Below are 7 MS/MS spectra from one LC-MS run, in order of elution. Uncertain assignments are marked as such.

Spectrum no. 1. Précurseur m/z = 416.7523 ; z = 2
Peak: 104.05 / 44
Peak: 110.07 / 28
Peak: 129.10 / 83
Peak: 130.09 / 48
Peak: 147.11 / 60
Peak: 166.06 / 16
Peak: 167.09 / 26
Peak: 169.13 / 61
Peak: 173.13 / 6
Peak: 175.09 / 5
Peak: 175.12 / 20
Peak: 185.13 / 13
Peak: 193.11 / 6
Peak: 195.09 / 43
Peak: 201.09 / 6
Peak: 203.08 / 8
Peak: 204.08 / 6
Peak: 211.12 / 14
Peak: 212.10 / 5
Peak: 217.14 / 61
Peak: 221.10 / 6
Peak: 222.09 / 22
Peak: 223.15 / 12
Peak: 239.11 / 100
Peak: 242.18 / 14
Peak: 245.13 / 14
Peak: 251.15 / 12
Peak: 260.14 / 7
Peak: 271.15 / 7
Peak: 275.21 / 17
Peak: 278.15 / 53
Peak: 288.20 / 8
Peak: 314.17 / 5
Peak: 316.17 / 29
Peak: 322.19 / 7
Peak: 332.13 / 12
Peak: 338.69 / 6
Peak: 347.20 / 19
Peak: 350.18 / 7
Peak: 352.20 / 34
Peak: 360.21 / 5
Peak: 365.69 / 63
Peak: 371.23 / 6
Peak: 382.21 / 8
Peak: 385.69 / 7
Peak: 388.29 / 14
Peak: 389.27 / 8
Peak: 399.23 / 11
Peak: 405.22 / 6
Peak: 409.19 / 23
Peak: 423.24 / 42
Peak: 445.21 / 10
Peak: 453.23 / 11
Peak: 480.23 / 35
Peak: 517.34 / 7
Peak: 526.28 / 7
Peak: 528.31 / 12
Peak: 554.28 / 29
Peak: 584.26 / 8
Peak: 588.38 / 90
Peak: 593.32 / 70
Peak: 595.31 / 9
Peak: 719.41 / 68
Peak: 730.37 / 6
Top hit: LMAELKK
Match probability: 0.99
Alternatives: none
Modified residues: none
Formula: C37H69N9O10S
Calculated mass: 831.4888 Da
Intensity explained: 38%
Bond coverage: 6 of 6
Marked peaks: 588.38 [y5], 129.10 [y1-H2O], 719.41 [y6], 217.14 [a2], 147.11 [y1], 130.09 [y1-NH3], 104.05 [imm(M)], 316.17 [b3], 275.21 [y2], 388.29 [y3], 245.13 [b2], 332.13 [int. MAE], 445.21 [b4], 517.34 [y4], 371.23 [int. ELK], 360.21 [y6²⁺], 314.17 [int. AEL]
Probable second peptide in the scan: THIAMMK [z=2] - 239.11 [b2], 278.15 [y2], 352.20 [b3], 409.19 [y3], 423.24 [b4], 480.23 [y4], 554.28 [b5], 593.32 [y5], 730.37 [y6]

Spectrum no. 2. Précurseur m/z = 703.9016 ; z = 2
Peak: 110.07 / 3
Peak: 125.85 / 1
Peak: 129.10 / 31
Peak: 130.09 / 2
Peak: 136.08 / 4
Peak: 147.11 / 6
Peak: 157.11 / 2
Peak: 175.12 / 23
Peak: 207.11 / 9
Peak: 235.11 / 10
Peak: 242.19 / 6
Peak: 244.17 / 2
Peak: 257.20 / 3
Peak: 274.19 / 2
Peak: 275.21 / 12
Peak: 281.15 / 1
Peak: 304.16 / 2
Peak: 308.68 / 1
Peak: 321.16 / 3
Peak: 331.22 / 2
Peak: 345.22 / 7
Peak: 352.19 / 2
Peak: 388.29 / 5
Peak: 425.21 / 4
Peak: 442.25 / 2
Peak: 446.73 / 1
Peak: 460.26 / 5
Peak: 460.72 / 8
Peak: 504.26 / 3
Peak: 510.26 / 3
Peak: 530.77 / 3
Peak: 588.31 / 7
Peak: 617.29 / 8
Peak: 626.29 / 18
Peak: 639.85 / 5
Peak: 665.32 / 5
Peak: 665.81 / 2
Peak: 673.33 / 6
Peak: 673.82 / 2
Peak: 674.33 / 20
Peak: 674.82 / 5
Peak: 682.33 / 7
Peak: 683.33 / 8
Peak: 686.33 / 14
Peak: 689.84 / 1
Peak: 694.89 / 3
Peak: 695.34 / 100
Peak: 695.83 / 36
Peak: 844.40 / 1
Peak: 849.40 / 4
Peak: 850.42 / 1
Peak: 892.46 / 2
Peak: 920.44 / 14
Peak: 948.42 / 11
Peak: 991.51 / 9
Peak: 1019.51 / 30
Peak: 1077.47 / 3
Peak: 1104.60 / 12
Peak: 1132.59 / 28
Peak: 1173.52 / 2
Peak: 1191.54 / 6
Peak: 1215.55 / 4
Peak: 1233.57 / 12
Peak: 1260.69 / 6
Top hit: ARQQAMYAVIKK
Match probability: 0.99
Alternatives: none
Modified residues: none
Formula: C62H107N19O16S
Calculated mass: 1405.7864 Da
Intensity explained: 33%
Bond coverage: 5 of 11
Marked peaks: 129.10 [y1-H2O], 1019.51 [b9], 1132.59 [b10], 920.44 [b8], 275.21 [y2], 1104.60 [a10], 991.51 [a9], 460.72 [b8²⁺], 147.11 [y1], 1260.69 [b11], 388.29 [y3], 425.21 [b7²⁺], 136.08 [imm(Y)], 849.40 [b7], 694.89 [precursor-H2O²⁺], 257.20 [y2-H2O], 510.26 [b9²⁺], 130.09 [y1-NH3]
Probable second peptide in the scan: RAFETPMDERR [z=2] - 175.12 [y1], 331.22 [y2], 460.26 [y3], 504.26 [b4], 948.42 [b8], 1077.47 [b9], 1233.57 [b10]

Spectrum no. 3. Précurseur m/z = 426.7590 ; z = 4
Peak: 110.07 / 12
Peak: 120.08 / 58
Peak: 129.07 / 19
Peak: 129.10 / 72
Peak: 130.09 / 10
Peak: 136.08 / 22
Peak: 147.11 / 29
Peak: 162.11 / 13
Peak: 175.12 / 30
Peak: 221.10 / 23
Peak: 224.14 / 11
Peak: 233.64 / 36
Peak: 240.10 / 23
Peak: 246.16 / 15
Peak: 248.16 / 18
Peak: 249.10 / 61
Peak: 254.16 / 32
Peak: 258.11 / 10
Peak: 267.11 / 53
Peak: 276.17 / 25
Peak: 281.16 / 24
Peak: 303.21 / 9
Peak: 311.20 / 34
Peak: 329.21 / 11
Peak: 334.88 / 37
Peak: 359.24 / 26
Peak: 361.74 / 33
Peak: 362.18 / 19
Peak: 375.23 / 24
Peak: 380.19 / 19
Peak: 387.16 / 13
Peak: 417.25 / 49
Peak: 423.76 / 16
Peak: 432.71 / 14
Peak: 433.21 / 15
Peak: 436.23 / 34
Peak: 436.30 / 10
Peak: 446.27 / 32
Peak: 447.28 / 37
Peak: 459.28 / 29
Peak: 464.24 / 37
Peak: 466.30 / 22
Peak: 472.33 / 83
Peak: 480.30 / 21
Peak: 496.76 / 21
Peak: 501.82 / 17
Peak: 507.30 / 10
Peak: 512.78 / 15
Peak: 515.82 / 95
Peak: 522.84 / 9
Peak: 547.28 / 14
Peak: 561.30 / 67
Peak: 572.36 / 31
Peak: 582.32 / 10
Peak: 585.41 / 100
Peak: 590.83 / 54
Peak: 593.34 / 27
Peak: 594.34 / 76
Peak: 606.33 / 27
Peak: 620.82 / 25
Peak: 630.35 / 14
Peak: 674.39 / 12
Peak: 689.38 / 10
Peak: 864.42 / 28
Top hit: RPRPKPNIALPPGYK
Match probability: 0.90
Alternatives: none
Modified residues: none
Formula: C79H130N24O18
Calculated mass: 1702.9995 Da
Intensity explained: 23%
Bond coverage: 6 of 14
Marked peaks: 515.82 [b9²⁺], 129.10 [y1-H2O], 561.30 [y5], 254.16 [b2], 572.36 [b10²⁺], 147.11 [y1], 281.16 [y5²⁺], 136.08 [imm(Y)], 480.30 [b8²⁺], 423.76 [b7²⁺], 674.39 [y6], 130.09 [y1-NH3], 507.30 [b9-NH3²⁺]
Probable second peptide in the scan: EHILLAR [z=2] - 175.12 [y1], 246.16 [y2], 267.11 [b2], 359.24 [y3], 380.19 [b3], 472.33 [y4], 585.41 [y5]

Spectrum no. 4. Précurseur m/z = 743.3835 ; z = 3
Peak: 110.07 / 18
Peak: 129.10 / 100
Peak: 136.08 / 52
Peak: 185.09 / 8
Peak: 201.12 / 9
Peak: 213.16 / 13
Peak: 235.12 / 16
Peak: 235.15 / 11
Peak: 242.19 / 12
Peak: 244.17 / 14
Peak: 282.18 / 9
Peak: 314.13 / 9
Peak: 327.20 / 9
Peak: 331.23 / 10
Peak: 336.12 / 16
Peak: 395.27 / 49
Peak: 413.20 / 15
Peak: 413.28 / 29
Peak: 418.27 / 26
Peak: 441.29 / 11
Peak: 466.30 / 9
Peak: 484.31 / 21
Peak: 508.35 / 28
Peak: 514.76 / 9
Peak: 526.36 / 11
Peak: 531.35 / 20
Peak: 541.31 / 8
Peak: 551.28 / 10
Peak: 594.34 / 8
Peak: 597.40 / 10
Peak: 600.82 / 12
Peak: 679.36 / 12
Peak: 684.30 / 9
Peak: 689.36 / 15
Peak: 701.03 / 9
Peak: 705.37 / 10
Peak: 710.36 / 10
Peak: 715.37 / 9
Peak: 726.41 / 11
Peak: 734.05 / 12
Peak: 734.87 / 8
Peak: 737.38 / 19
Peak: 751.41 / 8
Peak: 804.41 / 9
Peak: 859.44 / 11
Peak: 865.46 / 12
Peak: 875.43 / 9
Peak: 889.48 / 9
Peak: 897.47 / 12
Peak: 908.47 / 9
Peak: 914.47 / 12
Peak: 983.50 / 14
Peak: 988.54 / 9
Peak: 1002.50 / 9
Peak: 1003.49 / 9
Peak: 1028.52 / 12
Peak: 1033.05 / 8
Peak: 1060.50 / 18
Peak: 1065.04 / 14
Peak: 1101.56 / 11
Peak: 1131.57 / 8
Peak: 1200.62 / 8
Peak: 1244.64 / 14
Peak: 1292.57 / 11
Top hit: YVGDVQRLGVDADNQPVPSAK
Match probability: 0.60
Alternatives: none
Marked peaks: 129.10 [y1-H2O], 136.08 [imm(Y)], 737.38 [precursor-H2O³⁺], 983.50 [y19²⁺], 914.47 [b8-NH3], 897.47 [y17²⁺], 235.15 [a2], 726.41 [y7], 201.12 [y2-NH3], 1033.05 [y20²⁺]

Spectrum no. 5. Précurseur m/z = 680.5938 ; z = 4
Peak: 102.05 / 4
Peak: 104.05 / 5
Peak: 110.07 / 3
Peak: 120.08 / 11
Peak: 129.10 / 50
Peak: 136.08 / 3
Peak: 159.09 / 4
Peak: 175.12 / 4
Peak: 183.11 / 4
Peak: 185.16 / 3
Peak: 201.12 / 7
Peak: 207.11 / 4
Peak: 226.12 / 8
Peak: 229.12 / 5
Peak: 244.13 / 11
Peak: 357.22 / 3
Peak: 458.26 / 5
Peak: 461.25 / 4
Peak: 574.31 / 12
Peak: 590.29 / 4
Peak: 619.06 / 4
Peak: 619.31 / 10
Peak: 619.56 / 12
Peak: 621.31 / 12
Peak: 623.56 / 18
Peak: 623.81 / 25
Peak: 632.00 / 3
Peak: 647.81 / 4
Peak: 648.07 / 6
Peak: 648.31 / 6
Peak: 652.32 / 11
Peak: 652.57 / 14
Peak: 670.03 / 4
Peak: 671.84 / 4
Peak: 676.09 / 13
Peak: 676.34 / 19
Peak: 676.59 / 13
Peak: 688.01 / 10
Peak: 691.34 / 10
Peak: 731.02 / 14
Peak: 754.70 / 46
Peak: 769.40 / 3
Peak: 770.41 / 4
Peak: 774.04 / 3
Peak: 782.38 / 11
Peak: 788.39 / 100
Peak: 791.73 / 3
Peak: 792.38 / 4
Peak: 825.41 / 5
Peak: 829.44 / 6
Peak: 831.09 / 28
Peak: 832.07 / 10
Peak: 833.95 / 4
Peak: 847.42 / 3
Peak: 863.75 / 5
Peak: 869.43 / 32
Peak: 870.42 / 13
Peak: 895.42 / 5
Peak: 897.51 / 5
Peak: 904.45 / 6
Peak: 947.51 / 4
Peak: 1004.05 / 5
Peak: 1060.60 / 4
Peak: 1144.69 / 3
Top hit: LDKTAEAEGWLRRFPMEDWVGGR
Match probability: 0.90
Alternatives: none
Modified residues: none
Formula: C121H183N35O35S
Calculated mass: 2718.3337 Da
Intensity explained: 63%
Bond coverage: 9 of 22
Marked peaks: 788.39 [y20³⁺], 754.70 [y19³⁺], 869.43 [y22³⁺], 831.09 [y21³⁺], 623.81 [y21⁴⁺ iso1], 676.34 [precursor-NH3⁴⁺], 623.56 [y21⁴⁺], 652.57 [y22⁴⁺ iso1], 731.02 [y18³⁺], 676.59 [precursor-NH3⁴⁺ iso1], 676.09 [precursor-H2O⁴⁺], 621.31 [y15³⁺], 574.31 [y5], 652.32 [y22⁴⁺], 244.13 [int. DK], 120.08 [imm(F)], 688.01 [y17³⁺], 201.12 [a2], 229.12 [b2], 458.26 [b4], 104.05 [imm(M)], 175.12 [y1], 102.05 [imm(E)], 159.09 [imm(W)], 357.22 [b3]
Probable second peptide in the scan: MGKGKGAVEGWVAVVRPGNILFEVGGVTESQAR [z=5] - 461.25 [y4], 590.29 [y5], 691.34 [y6], 904.45 [y9]

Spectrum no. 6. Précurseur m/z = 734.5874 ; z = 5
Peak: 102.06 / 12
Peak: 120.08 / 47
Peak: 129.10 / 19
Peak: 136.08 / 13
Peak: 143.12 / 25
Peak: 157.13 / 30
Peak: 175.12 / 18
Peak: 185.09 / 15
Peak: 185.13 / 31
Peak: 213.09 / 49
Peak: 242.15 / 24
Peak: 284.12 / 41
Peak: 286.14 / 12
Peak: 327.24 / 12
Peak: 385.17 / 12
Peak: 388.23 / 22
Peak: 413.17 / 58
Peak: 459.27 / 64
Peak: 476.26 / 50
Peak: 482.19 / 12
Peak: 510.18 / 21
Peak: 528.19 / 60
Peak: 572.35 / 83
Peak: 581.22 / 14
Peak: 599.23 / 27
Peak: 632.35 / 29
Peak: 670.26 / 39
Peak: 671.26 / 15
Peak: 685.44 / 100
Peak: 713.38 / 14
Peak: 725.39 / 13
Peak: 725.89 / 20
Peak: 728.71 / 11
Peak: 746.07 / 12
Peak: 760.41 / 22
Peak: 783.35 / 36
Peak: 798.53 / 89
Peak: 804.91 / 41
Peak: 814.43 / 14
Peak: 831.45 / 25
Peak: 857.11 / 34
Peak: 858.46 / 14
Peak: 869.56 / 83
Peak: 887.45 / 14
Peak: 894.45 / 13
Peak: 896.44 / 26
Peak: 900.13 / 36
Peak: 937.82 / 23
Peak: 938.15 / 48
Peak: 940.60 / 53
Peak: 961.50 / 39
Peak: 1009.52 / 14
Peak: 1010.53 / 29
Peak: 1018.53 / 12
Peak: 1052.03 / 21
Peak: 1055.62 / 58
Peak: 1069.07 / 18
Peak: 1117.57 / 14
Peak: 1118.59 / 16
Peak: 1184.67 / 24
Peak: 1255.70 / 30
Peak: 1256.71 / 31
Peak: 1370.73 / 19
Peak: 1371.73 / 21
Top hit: IAGIGDLFAIEGEFVTGKEIPSGHINTTYKATYR
Match probability: 0.90
Alternatives: none
Modified residues: none
Formula: C167H258N42O51
Calculated mass: 3667.8886 Da
Intensity explained: 28%
Bond coverage: 13 of 33
Marked peaks: 938.15 [y25³⁺ iso1], 120.08 [imm(F)], 804.91 [y14²⁺], 961.50 [y26³⁺], 900.13 [y24³⁺], 857.11 [y23³⁺], 185.13 [b2], 157.13 [a2], 1010.53 [y27³⁺], 242.15 [b3], 937.82 [y25³⁺], 1069.07 [y19²⁺], 175.12 [y1], 1118.59 [y20²⁺], 1009.52 [y18-H2O²⁺], 858.46 [b9], 1117.57 [y9], 136.08 [imm(Y)], 286.14 [int. IGD], 746.07 [y20³⁺], 102.06 [imm(E)], 1018.53 [y18²⁺]
Probable second peptide in the scan: VPDVKVVPDAEDAALLLANVR [z=3] - 388.23 [y3], 459.27 [y4], 572.35 [y5], 685.44 [y6], 798.53 [y7], 869.56 [y8], 940.60 [y9], 1055.62 [y10], 1184.67 [y11], 1255.70 [y12], 1370.73 [y13]

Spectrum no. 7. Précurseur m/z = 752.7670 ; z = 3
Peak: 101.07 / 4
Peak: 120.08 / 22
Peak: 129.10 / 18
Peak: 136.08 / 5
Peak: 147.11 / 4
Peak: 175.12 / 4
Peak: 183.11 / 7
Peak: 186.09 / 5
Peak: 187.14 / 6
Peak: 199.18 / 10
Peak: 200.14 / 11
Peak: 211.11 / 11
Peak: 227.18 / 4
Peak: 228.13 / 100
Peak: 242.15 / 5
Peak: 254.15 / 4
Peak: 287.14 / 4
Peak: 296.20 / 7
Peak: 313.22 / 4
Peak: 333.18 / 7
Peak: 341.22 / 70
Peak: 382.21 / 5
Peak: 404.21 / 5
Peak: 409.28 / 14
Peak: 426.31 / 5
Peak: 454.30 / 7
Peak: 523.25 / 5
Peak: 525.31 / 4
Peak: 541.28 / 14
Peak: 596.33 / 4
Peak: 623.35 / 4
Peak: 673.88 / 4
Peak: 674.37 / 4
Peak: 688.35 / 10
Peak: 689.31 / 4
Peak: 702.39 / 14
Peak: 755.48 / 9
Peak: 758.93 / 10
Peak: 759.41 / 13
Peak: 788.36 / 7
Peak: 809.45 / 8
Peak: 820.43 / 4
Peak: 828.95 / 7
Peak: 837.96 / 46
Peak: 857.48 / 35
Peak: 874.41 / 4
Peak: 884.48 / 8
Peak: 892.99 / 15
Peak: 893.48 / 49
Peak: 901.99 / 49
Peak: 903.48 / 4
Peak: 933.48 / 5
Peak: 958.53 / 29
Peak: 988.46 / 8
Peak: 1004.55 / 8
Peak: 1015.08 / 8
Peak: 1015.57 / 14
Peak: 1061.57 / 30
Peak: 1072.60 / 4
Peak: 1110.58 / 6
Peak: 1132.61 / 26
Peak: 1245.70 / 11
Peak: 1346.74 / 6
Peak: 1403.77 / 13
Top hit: LNLIQGTLGTLAGFPTRVAGEK
Match probability: 0.99
Alternatives: none
Modified residues: none
Formula: C101H170N28O30
Calculated mass: 2255.2638 Da
Intensity explained: 80%
Bond coverage: 16 of 21
Marked peaks: 228.13 [b2], 341.22 [b3], 893.48 [y18-NH3²⁺], 901.99 [y18²⁺], 837.96 [y17²⁺], 857.48 [y8], 1061.57 [y10], 958.53 [y19²⁺], 1132.61 [y11], 120.08 [imm(F)], 129.10 [y1-H2O], 892.99 [y18-H2O²⁺], 702.39 [y14²⁺], 1015.57 [y20²⁺ iso1], 1403.77 [y14], 200.14 [a2], 211.11 [b2-NH3], 1245.70 [y12], 199.18 [int. LI-CO], 758.93 [y15²⁺], 809.45 [y16²⁺], 1015.08 [y20²⁺], 1004.55 [y9], 454.30 [b4], 333.18 [y3], 828.95 [y17-H2O²⁺], 1346.74 [y13], 242.15 [int. IQ], 186.09 [int. QG], 404.21 [y4], 426.31 [a4], 147.11 [y1], 227.18 [int. LI], 101.07 [imm(Q)], 673.88 [y13²⁺], 287.14 [int. QGT], 623.35 [y12²⁺], 313.22 [a3]

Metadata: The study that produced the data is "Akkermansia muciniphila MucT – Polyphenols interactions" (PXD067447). The origin of the sample is Akkermansia muciniphila ATCC BAA-835. Recorded for this sample: strain: MucT (ATCC BAA-835); material: cells; medium: basal medium; treatment: vehicle control; time: 12 h. Protease for the digest: trypsin. Run on Orbitrap Exploris 480, fragmented with HCD.